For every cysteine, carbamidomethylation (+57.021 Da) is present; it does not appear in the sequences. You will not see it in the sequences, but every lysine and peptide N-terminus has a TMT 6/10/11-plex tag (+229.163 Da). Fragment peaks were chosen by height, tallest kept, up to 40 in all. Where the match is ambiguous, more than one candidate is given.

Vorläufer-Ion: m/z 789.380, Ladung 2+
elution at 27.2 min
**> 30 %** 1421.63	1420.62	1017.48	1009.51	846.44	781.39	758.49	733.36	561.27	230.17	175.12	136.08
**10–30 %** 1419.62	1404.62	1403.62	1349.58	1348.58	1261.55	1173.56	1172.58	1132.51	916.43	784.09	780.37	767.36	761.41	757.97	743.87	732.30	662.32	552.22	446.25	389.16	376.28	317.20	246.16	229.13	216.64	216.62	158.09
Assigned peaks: 175.12 is y1; 246.16 is y2; 916.43 is y7; 1017.48 is y8; 1132.51 is y9; 1261.55 is y10; 317.20 is b1; 446.25 is b2; 561.27 is b3; 662.32 is b4; 733.36 is b5; 846.44 is b6; 1009.51 is b7; 1172.58 is b8; 158.09 is y1-NH3; 229.13 is y2-NH3; 389.16 is y3-NH3; 552.22 is y4-NH3; 780.37 is precursor-H2O^2; 136.08 is imm. Y; 230.17 is intact tag
Call: SEDTAIYYCAR
Posterior probability: 0.50
Next best: SEDTALYYCAR (0.50)
Mass alone cannot separate the I and L versions.
Observed mass: 1576.745 Da

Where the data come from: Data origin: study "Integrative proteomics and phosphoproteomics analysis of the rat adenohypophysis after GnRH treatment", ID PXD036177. The sample under study is from Rattus norvegicus. The peptides come from proteins digested with trypsin. MS instrument: Q Exactive HF | fragmentation: HCD.